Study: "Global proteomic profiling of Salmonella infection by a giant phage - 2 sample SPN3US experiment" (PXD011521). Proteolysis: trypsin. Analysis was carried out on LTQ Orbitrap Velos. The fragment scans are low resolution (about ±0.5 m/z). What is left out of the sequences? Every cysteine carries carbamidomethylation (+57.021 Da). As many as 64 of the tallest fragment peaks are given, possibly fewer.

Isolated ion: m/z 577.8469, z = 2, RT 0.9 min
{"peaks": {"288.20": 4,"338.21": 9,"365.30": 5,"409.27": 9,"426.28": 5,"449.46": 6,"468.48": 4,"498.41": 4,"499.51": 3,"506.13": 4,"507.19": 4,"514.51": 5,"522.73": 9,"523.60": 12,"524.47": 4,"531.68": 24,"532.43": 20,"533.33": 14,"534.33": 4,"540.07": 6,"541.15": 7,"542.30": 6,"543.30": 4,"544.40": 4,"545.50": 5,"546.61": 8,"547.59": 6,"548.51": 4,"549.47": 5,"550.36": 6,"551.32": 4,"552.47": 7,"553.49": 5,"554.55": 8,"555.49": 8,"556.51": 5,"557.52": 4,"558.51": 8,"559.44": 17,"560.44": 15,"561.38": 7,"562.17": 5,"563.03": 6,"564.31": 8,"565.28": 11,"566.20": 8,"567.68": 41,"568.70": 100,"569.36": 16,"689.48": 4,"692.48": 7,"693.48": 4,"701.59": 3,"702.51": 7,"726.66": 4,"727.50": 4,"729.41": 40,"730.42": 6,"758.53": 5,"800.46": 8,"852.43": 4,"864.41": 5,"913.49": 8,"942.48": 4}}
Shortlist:
1) QLLAPVSSLAR - 0.95
Elemental formula: C51H91N15O15
Calculated mass: 1153.6819 Da
Share of listed intensity explained: 35%
Bonds covered: 4 of 10
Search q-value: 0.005
Annotation:
338.21,b3-17
409.27,b4-17
426.28,b4
533.33,y5
534.33,y5 13C
568.70,prec-18(2+)
692.48,b7-17
729.41,y7
730.42,y7 13C
800.46,y8
913.49,y9